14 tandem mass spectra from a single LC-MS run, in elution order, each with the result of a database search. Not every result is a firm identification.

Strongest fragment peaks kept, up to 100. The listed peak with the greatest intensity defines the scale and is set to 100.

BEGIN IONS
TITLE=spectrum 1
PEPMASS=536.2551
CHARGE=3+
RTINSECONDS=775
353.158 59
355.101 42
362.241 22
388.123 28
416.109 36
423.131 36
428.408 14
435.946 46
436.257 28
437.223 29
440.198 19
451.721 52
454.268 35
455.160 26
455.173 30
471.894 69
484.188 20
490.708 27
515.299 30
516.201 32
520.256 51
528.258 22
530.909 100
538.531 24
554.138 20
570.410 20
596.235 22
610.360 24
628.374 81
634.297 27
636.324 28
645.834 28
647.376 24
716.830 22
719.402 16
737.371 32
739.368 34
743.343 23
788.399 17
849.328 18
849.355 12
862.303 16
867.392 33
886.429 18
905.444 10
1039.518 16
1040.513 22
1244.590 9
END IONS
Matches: {"MGEHLHNC(cam)PDLKR": 0.99}
Taxon: Caulobacter vibrioides; Residues the ladder does not order: M1-H4, P9-D10, L11-K12
Peaks accounted for: y5+ at 628.37, y6+ at 788.40, y7++ at 451.72, y8+ at 1039.52, y8++ at 520.26, b4+ at 455.17, b6++ at 353.16, b10++ at 596.24, b12++ at 716.83, y5-H2O+ at 610.36, y10-H2O++ at 636.32

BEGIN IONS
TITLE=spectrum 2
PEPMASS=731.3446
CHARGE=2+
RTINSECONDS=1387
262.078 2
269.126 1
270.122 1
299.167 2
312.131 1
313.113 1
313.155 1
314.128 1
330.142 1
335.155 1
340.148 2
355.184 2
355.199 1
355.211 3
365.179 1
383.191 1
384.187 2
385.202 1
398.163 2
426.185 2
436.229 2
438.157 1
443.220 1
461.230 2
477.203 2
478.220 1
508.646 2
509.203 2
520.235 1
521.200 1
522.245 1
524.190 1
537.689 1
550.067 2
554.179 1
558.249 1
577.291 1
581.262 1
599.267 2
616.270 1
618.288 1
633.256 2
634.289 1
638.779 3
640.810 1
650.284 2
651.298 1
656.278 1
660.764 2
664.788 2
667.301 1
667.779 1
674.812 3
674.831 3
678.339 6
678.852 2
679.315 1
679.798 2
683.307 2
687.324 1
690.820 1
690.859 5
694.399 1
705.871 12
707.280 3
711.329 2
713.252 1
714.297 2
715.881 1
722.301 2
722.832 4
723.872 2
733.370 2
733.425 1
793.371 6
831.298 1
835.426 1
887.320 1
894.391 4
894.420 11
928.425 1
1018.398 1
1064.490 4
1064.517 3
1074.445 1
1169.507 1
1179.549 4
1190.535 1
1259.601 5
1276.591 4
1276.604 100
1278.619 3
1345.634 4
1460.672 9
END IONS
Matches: {"NAPDGLTDTVESSR": 0.99}
Taxon: Caulobacter vibrioides; Residues the ladder does not order: N1-A2, G5-L6, E11-R14
Peaks accounted for: y4+ at 478.22, y5+ at 577.29, y6+ at 678.34, y7+ at 793.37, y8+ at 894.42, y10+ at 1064.52, y11+ at 1179.55, y12+ at 1276.60, b4+ at 398.16, y11-H2O++ at 581.26, b5-NH3+ at 438.16, b7-H2O+ at 651.30, precursor-NH3++ at 722.83, int(PDGL) at 383.19, int(PDGLTD) at 599.27

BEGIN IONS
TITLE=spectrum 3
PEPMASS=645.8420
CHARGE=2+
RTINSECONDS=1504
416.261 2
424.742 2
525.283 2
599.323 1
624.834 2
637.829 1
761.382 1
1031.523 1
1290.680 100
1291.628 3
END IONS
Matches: {"IEAERFELQR": 0.90}
Taxon: Caulobacter vibrioides; Residues the ladder does not order: I1-E4, F6-E7, L8-R10
Peaks accounted for: y3+ at 416.26, y6++ at 424.74, b5+ at 599.32, y8-NH3+ at 1031.52, precursor+ at 1290.68

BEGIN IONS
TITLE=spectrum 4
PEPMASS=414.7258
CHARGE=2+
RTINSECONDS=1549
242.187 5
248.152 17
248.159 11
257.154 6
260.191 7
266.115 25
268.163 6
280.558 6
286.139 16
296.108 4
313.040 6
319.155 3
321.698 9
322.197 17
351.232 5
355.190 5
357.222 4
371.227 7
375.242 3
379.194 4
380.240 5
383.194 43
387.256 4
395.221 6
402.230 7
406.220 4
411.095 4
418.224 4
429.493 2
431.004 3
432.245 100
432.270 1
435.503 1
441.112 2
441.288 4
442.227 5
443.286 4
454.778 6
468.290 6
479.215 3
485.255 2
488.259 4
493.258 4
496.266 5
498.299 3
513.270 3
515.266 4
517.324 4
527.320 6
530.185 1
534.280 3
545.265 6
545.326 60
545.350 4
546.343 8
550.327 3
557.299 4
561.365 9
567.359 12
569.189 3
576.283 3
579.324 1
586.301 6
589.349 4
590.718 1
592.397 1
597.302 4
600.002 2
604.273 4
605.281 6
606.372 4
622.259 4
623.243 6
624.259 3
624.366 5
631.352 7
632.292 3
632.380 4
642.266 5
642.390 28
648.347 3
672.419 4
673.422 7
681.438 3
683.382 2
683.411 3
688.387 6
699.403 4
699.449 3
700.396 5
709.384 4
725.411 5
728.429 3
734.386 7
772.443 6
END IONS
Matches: {"EGPLGDLK": 0.95}
Taxon: Caulobacter vibrioides; Residues the ladder does not order: G5-K8
Peaks accounted for: y4+ at 432.25, y5+ at 545.33, y6+ at 642.39, y6++ at 321.70, y7+ at 699.40, y2-H2O+ at 242.19, y5-H2O+ at 527.32, y6-H2O+ at 624.37, b3-H2O+ at 266.12, b4-H2O+ at 379.19, precursor-NH3++ at 406.22, int(GPL) at 268.16, int(LGD) at 286.14, int(PLGD) at 383.19

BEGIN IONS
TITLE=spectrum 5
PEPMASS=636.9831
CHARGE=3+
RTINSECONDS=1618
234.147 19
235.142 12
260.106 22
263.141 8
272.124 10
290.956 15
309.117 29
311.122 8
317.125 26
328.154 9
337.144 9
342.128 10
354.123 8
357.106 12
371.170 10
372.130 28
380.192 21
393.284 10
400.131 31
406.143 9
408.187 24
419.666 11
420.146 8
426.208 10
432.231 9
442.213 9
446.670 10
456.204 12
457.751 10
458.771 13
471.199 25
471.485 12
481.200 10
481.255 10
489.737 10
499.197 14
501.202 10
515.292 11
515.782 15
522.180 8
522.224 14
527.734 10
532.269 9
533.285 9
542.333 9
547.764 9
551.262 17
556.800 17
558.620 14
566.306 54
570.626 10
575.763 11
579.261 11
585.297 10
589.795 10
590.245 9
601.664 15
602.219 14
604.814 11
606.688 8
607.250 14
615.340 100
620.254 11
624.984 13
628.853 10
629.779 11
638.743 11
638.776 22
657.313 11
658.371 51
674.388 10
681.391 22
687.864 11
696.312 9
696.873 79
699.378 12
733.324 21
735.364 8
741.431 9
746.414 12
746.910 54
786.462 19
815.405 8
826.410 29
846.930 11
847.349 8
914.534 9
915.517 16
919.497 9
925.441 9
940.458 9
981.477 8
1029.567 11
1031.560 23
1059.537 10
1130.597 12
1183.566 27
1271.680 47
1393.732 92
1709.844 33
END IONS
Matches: {"EAGC(cam)VYVTDAGKPIVDSK": 0.99}
Taxon: Caulobacter vibrioides; Residues the ladder does not order: E1-G3, A10-G11, P13-D16, S17-K18
Peaks accounted for: y2+ at 234.15, y6+ at 658.37, y7+ at 786.46, y9+ at 914.53, y10+ at 1029.57, y10++ at 515.29, y11+ at 1130.60, y12++ at 615.34, y13++ at 696.87, y14++ at 746.41, y15++ at 826.41, y11-H2O++ at 556.80, y13-H2O++ at 687.86, b4-H2O+ at 400.13, b5-H2O+ at 499.20

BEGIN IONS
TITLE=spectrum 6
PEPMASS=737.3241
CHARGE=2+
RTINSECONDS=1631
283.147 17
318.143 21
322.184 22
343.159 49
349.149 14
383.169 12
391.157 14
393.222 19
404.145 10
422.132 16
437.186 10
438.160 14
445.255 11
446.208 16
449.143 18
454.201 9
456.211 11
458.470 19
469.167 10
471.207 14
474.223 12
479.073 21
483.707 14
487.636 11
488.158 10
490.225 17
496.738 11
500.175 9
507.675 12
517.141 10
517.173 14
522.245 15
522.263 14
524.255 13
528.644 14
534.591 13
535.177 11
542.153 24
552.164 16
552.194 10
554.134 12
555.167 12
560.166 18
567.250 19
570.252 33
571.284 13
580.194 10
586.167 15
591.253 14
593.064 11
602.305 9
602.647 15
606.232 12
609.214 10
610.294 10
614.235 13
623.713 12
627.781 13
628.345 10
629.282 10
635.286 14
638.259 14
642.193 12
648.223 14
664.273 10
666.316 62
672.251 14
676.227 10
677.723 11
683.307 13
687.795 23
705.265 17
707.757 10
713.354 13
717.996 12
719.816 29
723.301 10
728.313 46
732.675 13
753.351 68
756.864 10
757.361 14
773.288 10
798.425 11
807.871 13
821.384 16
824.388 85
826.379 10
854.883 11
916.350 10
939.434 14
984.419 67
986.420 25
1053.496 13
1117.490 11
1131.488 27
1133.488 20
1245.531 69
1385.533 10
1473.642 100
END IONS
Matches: {"VENFC(cam)ASGSEAFR": 0.99}
Taxon: Caulobacter vibrioides; Residues the ladder does not order: G8-S9, F12-R13
Peaks accounted for: y2+ at 322.18, y3+ at 393.22, y4+ at 522.26, y6+ at 666.32, y7+ at 753.35, y8+ at 824.39, y9+ at 984.42, y10+ at 1131.49, y11+ at 1245.53, y12++ at 687.80, b3+ at 343.16, b4+ at 490.23, y9-H2O++ at 483.71, precursor-H2O++ at 728.31, precursor+ at 1473.64, int(ENF) at 391.16

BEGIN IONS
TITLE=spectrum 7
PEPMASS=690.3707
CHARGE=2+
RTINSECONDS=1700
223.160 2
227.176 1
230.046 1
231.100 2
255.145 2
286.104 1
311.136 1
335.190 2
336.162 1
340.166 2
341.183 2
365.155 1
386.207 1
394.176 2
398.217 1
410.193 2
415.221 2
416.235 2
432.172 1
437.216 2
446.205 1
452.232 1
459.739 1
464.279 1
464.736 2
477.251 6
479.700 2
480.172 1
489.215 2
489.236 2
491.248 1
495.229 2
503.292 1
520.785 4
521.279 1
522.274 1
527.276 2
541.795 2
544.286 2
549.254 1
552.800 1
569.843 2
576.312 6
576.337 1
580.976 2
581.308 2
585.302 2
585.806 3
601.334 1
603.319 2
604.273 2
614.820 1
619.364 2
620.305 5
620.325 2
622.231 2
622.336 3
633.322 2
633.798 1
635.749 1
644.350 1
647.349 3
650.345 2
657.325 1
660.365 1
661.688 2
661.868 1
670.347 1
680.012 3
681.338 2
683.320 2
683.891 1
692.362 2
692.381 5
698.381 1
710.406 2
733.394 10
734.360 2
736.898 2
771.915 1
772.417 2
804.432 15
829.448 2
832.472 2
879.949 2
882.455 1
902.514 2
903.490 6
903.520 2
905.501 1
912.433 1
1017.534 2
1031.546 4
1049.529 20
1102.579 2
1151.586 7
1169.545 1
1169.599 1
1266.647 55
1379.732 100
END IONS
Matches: {"IPEHVALAAEAMK": 0.99}
Taxon: Caulobacter vibrioides; Residues the ladder does not order: M12-K13
Peaks accounted for: y6+ at 620.31, y7+ at 733.39, y8+ at 804.43, y9+ at 903.49, y10++ at 520.79, y11+ at 1169.60, y11++ at 585.30, y12+ at 1266.65, b4+ at 477.25, b5+ at 576.31, b6+ at 647.35, b8++ at 416.24, b9+ at 902.51, b10+ at 1031.55, b11+ at 1102.58, y11-H2O+ at 1151.59, precursor+ at 1379.73, int(EHVA) at 437.22

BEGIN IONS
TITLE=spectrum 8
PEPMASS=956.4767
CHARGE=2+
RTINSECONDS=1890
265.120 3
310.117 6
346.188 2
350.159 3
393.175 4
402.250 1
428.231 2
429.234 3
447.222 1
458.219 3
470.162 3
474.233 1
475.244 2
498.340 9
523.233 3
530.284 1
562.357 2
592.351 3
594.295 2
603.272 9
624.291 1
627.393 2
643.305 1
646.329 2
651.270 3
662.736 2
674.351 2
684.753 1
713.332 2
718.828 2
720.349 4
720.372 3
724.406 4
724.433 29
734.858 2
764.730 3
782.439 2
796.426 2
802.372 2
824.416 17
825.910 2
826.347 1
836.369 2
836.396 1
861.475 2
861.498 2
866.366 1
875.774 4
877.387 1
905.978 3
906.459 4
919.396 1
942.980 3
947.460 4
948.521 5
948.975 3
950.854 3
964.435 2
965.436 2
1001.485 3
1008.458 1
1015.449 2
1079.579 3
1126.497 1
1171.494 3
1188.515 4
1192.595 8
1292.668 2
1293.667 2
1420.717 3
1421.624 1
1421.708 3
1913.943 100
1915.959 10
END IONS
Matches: {"TYGAVEVDESHPEPLIR": 0.99}
Taxon: Caulobacter vibrioides; Residues the ladder does not order: T1-Y2, G3-A4, D8-E9, P14-R17
Peaks accounted for: y4+ at 498.34, y5+ at 627.39, y6+ at 724.43, y7+ at 861.50, y8+ at 948.52, y10+ at 1192.60, y11++ at 646.33, y12+ at 1420.72, y15++ at 824.42, b2+ at 265.12, b4+ at 393.18, b7+ at 720.35, b9+ at 964.44, b11+ at 1188.52, y9-H2O++ at 530.28, b5-H2O+ at 474.23, b6-H2O+ at 603.27, precursor-H2O++ at 947.46, b9+ M+1 at 965.44, y12+ M+1 at 1421.71

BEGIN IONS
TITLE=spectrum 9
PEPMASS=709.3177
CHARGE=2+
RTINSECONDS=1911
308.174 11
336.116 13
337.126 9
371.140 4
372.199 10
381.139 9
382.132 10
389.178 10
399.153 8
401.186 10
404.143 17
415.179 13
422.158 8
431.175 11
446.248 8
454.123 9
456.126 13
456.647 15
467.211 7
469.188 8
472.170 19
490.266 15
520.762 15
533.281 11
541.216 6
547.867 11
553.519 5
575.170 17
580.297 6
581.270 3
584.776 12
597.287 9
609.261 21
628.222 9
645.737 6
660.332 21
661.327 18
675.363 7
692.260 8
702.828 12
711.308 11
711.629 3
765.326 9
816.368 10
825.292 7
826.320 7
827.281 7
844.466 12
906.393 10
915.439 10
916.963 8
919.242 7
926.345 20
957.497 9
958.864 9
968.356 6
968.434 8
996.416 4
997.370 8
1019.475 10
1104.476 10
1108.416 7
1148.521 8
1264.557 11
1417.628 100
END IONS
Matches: {"GPDELDMGAEIDR": 0.90}
Taxon: Caulobacter vibrioides; Residues the ladder does not order: G1-D3, D6-M7, G8-R13
Peaks accounted for: y6+ at 660.33, y8+ at 906.39, y9+ at 1019.48, y10+ at 1148.52, b4+ at 399.15, b4-H2O+ at 381.14, b6-H2O+ at 609.26, precursor+ at 1417.63

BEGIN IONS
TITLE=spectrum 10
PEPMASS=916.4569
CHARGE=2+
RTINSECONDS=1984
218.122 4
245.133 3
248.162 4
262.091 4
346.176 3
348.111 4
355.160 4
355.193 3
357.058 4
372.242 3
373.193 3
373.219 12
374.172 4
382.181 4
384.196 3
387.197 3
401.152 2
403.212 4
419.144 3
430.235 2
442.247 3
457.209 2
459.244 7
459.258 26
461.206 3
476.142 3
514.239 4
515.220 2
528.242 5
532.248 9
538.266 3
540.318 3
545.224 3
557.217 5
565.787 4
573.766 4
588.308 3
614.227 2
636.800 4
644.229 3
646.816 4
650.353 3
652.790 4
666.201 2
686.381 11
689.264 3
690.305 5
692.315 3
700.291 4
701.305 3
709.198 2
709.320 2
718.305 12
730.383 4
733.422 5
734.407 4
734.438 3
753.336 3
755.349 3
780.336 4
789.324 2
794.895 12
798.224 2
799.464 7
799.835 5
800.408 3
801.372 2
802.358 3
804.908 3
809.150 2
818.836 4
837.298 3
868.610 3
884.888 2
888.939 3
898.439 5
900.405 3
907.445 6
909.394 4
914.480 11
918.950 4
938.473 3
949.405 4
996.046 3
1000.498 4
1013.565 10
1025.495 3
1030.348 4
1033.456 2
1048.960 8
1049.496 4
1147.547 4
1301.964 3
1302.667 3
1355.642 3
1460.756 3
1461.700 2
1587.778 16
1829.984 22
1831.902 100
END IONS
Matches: {"LMESAGETVDLQVSPQK": 0.99}
Taxon: Caulobacter vibrioides; Residues the ladder does not order: L1-M2, G6-E7, Q12-V13, S14-K17
Peaks accounted for: y4+ at 459.26, y6+ at 686.38, y7+ at 799.46, y8+ at 914.48, y9+ at 1013.57, y15+ at 1587.78, b2+ at 245.13, b3+ at 374.17, b4+ at 461.21, b5+ at 532.25, b7+ at 718.31, b10+ at 1033.46, y3-NH3+ at 355.19, y5-H2O+ at 540.32, b5-H2O+ at 514.24, b7-H2O+ at 700.29, b9-H2O+ at 900.41, b13-H2O+ at 1355.64, a3+ at 346.18, precursor-H2O++ at 907.45, precursor+ at 1831.90

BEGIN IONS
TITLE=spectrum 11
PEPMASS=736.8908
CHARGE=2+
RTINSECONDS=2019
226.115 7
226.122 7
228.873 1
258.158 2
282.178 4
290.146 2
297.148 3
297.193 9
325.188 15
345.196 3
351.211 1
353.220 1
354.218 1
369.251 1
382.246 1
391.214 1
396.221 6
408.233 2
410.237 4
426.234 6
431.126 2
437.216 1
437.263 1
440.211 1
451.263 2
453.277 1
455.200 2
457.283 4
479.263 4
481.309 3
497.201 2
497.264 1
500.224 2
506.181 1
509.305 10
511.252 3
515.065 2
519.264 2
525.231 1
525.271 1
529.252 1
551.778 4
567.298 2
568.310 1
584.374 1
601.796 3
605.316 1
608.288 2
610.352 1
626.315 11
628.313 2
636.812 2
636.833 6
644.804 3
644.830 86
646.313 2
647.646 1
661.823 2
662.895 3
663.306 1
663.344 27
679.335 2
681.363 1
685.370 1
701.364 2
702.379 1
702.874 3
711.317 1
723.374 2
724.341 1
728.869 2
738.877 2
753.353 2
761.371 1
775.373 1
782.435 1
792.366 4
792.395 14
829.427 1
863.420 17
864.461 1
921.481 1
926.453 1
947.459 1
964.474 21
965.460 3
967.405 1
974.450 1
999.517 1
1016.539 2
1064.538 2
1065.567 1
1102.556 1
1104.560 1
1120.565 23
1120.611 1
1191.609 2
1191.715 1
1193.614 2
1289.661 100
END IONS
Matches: {"ALPAGVTAEPIYDR": 0.99}
Taxon: Caulobacter vibrioides; Residues the ladder does not order: P10-Y12, D13-R14
Peaks accounted for: y2+ at 290.15, y5+ at 663.34, y6+ at 792.40, y7+ at 863.42, y8+ at 964.47, y10+ at 1120.57, y11+ at 1191.61, y12++ at 644.83, y13++ at 701.36, b3+ at 282.18, b4+ at 353.22, b5+ at 410.24, b6+ at 509.31, b7+ at 610.35, y5-NH3+ at 646.31, y6-NH3+ at 775.37, y8-NH3+ at 947.46, y10-H2O+ at 1102.56, y10-H2O++ at 551.78, a5+ at 382.25, a6+ at 481.31, int(PAGV) at 325.19, int(PAGVT) at 426.23

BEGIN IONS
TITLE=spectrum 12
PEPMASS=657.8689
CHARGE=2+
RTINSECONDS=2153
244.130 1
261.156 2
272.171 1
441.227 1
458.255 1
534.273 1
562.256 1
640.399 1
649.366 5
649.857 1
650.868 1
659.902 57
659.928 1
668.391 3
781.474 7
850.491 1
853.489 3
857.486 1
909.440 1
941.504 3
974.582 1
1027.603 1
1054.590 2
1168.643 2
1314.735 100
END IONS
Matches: {"MGLRPILC(cam)INK": 0.90}
Taxon: Caulobacter vibrioides; Residues the ladder does not order: M1-R4, P5-I6
Peaks accounted for: y2+ at 261.16, y4+ at 534.27, y7+ at 857.49, b4+ at 458.26, b6+ at 668.39, b7+ at 781.47, b8+ at 941.50, b9+ at 1054.59, b10+ at 1168.64, y2-NH3+ at 244.13, b4-NH3+ at 441.23, a6+ at 640.40, precursor-NH3++ at 649.37, precursor+ at 1314.74

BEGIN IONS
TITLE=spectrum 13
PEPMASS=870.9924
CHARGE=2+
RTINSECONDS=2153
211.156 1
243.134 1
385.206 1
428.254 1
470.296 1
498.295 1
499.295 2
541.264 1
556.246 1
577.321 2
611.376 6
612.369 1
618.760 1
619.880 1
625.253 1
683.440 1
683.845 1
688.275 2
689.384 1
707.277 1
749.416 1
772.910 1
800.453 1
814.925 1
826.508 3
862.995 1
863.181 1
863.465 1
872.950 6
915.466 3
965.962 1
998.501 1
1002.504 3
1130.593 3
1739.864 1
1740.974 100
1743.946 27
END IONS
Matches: {"AALEIIKSPETLDNVK": 0.90}
Taxon: Caulobacter vibrioides; Residues the ladder does not order: A1-E4, P9-E10, L12-K16
Peaks accounted for: y6+ at 689.38, y8+ at 915.47, y9+ at 1002.50, y10+ at 1130.59, b4+ at 385.21, b5+ at 498.30, b6+ at 611.38, b8+ at 826.51, b11++ at 577.32, a5+ at 470.30, precursor+ at 1740.97

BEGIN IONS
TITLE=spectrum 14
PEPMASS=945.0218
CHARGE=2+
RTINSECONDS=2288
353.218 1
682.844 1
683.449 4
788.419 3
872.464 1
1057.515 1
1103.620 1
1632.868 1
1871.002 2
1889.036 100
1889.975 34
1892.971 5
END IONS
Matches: {"KQLLTVFEAAGPTSEVAK": 0.60}
Peaks accounted for: y8+ at 788.42, y16+ at 1632.87, b6+ at 683.45, y17-NH3++ at 872.46, b3-NH3+ at 353.22, precursor+ at 1889.04

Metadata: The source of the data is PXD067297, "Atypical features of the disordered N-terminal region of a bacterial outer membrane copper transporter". Origin (species): Caulobacter vibrioides NA1000. Sample conditions: strain: NA1000; medium: PYE. The digestion used trypsin. These spectra were measured on timsTOF Pro.